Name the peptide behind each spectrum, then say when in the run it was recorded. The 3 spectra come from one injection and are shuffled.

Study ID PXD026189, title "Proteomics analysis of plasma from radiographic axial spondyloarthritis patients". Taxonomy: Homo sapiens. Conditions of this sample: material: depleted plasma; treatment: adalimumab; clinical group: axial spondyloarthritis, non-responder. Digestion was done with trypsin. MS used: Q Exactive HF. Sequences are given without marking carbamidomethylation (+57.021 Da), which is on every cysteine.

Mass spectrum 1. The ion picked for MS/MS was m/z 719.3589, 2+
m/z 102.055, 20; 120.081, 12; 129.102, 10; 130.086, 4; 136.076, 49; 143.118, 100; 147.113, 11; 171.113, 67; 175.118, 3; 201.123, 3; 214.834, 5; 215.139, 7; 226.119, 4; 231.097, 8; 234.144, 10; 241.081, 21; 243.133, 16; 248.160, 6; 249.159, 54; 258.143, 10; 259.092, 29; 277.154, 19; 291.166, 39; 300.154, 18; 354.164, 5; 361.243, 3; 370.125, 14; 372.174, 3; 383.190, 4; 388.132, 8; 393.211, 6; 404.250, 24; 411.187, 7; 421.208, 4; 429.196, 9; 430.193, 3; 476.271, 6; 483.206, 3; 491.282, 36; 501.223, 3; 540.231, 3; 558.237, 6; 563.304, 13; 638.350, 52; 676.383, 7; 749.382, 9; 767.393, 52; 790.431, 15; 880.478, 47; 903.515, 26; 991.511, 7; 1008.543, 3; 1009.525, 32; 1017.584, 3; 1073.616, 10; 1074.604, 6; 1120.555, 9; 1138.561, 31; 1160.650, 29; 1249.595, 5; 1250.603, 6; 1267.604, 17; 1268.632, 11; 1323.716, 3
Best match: GLEEELQ(+0.98)FSLGSK (confidence 99%)
Fragment matches: Imm-E 102.055; Imm-F 120.081; y1-H2O+ 129.102; y1-NH3+ 130.086; a2+ 143.118; y1+ 147.113; b2+ 171.113; internal SL 201.123; internal LE-CO 215.139; internal EE-CO 231.097; y2+ 234.144; internal EE-H2O 241.081; internal LE 243.133; internal SLG 258.143; internal EE 259.092; y3+ 291.166; b3+ 300.154; internal LEE-H2O 354.164; internal EEE-H2O 370.125; internal LEE 372.174; internal EEE 388.132; y4+ 404.250; b4-H2O+ 411.187; b4+ 429.196; y5+ 491.282; b5-H2O+ 540.231; b5+ 558.237; y6+ 638.350; y7-H2O+ 749.382; y7+ 767.393; y8+ 880.478; y9-H2O+ 991.511; y9+ 1009.525; y10-H2O+ 1120.555; y10+ 1138.561; y11-H2O+ 1249.595; y11-H2O+ isotope 1250.603; y11+ 1267.604
tR = 79.2 min

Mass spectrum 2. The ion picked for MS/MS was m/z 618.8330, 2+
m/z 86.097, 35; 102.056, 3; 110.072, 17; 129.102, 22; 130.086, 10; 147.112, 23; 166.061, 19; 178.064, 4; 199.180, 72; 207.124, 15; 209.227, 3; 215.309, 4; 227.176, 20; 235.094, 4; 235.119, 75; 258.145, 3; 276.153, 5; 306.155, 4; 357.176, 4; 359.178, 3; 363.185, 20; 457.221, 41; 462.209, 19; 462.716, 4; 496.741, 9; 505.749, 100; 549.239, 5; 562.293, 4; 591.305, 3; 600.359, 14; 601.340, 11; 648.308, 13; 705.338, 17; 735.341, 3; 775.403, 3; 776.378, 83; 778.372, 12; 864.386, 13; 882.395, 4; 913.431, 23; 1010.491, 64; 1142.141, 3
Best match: LLPHANEVSQ(+0.98)K (confidence 99%)
Fragment matches: Imm-L/I 86.097; Imm-E 102.056; Imm-H 110.072; y1-H2O+ 129.102; y1-NH3+ 130.086; y1+ 147.112; a2+ 199.180; internal PH-CO 207.124; b2+ 227.176; internal PH 235.119; y2-H2O+ 258.145; y2+ 276.153; internal PHA 306.155; y3+ 363.185; y8++ 457.221; y9-H2O++ 496.741; y9++ 505.749; internal PHANE 549.239; y10++ 562.293; y5+ 591.305; internal PHANEV 648.308; y6+ 705.338; b7+ 775.403; y7+ 776.378; y8+ 913.431; y9+ 1010.491
tR = 20.7 min

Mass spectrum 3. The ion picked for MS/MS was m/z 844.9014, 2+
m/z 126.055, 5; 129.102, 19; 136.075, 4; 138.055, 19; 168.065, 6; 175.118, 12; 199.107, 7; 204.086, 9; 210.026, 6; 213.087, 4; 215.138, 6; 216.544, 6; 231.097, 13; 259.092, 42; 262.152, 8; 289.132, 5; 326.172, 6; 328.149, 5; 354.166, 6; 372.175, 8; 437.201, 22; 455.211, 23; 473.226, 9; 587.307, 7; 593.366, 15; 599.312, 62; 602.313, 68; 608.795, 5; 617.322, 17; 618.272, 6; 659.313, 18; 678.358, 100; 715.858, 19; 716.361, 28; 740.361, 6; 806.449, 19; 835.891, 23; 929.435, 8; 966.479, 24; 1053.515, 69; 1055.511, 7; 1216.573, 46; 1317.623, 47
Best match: EEITYSCKPGYVSR (confidence 99%)
Fragment matches: Imm-Y 136.075; y1+ 175.118; internal IT 215.138; a2+ 231.097; b2+ 259.092; y2+ 262.152; internal CK 289.132; b3-H2O+ 354.166; b3+ 372.175; b4-H2O+ 455.211; b4+ 473.226; y10++ 608.795; b5-H2O+ 618.272; y11++ 659.313; y6+ 678.358; y12++ 715.858; y12++ isotope 716.361; y7+ 806.449; precursor-H2O++ 835.891; y8+ 966.479; y9+ 1053.515; y10+ 1216.573; y11+ 1317.623
tR = 30.4 min